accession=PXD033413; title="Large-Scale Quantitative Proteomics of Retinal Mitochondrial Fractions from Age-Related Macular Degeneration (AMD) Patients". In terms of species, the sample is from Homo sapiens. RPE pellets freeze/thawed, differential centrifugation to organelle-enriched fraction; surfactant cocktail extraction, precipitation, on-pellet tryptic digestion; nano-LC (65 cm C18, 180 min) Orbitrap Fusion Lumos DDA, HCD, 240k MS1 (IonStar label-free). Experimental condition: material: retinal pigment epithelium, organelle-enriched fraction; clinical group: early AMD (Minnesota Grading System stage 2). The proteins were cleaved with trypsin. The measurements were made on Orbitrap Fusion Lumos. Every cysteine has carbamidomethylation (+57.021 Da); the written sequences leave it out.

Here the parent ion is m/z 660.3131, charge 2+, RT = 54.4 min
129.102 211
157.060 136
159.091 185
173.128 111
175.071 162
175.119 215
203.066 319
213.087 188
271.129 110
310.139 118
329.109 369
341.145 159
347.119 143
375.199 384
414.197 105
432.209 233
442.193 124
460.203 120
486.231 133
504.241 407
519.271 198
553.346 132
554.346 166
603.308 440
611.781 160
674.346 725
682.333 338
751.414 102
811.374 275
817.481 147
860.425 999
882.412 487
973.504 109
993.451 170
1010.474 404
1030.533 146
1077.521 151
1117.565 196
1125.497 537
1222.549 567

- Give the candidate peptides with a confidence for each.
  SDSGLWAVEGGNK
Chance of being right: 0.99

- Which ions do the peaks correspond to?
  y1-18 = 129.102, immonium W = 159.091, a2 = 175.071, b2 = 203.066, b4-18 = 329.109, b4 = 347.119, y4 = 375.199, a5 = 432.209, b5-18 = 442.193, b5 = 460.203, y5-18 = 486.231, y5 = 504.241, y6 = 603.308, y7 = 674.346, y8 = 860.425, y9 = 973.504, y10 = 1030.533, y11 = 1117.565

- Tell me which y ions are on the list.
  y4, y5, y6, y7, y8, y9, y10 and y11.